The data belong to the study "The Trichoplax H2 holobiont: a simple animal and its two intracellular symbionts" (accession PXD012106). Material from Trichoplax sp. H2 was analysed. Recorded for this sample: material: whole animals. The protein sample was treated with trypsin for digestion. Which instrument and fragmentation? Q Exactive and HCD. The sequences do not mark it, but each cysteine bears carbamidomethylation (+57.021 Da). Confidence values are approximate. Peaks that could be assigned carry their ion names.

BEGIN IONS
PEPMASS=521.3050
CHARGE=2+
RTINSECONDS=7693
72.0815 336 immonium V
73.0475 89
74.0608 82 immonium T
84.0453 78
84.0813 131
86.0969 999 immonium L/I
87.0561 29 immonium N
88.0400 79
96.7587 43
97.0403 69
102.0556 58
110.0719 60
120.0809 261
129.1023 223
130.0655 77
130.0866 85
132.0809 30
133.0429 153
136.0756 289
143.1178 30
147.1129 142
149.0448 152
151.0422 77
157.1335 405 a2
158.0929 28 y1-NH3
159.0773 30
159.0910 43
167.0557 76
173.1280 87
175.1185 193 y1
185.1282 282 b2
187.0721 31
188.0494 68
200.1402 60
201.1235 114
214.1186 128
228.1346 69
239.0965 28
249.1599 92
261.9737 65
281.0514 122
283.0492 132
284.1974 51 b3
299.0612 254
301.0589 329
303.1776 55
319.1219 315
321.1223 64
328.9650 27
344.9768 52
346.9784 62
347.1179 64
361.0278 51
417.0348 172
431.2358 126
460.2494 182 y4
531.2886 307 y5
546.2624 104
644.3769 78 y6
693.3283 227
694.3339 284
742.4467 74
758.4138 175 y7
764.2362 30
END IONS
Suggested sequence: ALVNIAPTSR, confident, 99%
Modifications: none
Calculated mass: 1040.5978 Da
Precursor error: -2.3 ppm
Backbone bonds with an ion: 6 of 9
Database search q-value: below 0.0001
From protein: Protein kinase domain-containing protein (TRIADDRAFT_18343, B3RJN0)
Protein positions: 301-310
Observed mass: 1040.595 Da
Residues the ladder does not order: A1-L2, P7-S9
Probably mixed in: CWFDQAGR (2+, m/z 520.22): y3 303.1776, b2 347.1179, y4 431.2358, y5 546.2624, y6 693.3283